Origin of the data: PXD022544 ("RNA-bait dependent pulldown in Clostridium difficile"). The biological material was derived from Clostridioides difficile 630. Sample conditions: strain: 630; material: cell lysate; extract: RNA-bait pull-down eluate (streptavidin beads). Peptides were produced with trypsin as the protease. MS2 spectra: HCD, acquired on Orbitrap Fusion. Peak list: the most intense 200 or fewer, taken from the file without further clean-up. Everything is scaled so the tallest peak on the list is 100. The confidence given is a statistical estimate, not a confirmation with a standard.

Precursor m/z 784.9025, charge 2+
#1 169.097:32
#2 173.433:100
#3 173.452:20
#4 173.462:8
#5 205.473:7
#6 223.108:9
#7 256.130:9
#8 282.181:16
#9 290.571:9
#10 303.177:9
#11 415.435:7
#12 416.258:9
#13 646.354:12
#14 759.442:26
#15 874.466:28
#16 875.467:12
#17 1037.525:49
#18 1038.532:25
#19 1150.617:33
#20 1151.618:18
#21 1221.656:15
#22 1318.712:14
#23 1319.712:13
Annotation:
ion	m/z
y2 +QR	303.177
y3 +L	416.258
y5 +TE	646.354
y6 +L	759.442
y7 +D	874.466
y8 +Y	1037.525
y9 +L	1150.617
y10 +A	1221.656
y11 +P	1318.712
a2	223.108
int PA	169.097
int SPA	256.130
int PAL	282.181
y7 M+1	875.467
y8 M+1	1038.532
y9 M+1	1151.618
y11 M+1	1319.712
ID: YSPALYDLTELQR (firm)
Formula: C71H109N17O23 | Theoretical neutral mass: 1567.7882 Da | Error: +1.4 ppm | Explained intensity: 68% | Protein: DNA topoisomerase 3 (topB2, Q185E5) | Location: 272-284 | Residues whose order the peaks leave open: Y1-S2, T9-E10, Q12-R13